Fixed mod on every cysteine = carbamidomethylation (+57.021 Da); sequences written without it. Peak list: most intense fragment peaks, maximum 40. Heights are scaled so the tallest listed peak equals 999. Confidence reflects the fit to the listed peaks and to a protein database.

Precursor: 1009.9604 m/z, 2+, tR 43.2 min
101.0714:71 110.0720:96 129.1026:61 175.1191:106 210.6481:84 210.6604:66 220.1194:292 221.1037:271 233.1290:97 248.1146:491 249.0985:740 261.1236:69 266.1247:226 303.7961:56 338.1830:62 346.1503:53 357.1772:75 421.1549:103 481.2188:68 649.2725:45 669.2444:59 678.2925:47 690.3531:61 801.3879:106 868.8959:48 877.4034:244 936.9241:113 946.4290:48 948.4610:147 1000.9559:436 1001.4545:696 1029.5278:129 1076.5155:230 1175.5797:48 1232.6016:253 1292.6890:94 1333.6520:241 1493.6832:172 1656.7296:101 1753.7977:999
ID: QHPYCTGVQFSNYVYR
Chance of being right: 0.99
PTMs: only the fixed ones; Elemental formula: C91H127N25O26S; Theoretical neutral mass: 2017.9105 Da; Protein: Uncharacterized protein LOC116288607 (LOC116288607, A0A6P8HF99); Residues: 265-280; Stretches of unproven order: Q1-H2, P3-Y4, S11-V14
Ion assignments: 101.07 is a1 | 110.07 is immonium H | 175.12 is y1 | 233.13 is PY-CO internal | 248.11 is b2-H2O | 249.10 is b2-NH3 | 261.12 is PY internal | 266.12 is b2 | 338.18 is y2 | 346.15 is b3-NH3 | 421.15 is PYC internal | 669.24 is b5-NH3 | 678.29 is PYCTGV internal | 801.39 is y6 | 868.90 is y14-NH3++ | 877.40 is y14++ | 936.92 is y15-H2O++ | 948.46 is y7 | 1000.96 is parent-H2O++ | 1001.45 is parent-NH3++ | 1076.52 is y8 | 1175.58 is y9 | 1232.60 is y10 | 1333.65 is y11 | 1493.68 is y12 | 1753.80 is y14

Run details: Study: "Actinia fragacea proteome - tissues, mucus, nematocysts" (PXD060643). The analysed material came from Actinia fragacea. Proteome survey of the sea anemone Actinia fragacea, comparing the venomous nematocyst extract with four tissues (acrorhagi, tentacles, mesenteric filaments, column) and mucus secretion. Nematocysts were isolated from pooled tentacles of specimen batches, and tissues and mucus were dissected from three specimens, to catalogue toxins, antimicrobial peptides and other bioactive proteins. Experimental condition: extract: SDT buffer protein extract, trypsin digest. Digestion protease: trypsin. Instrument used: Q Exactive HF. Fragmentation used: HCD.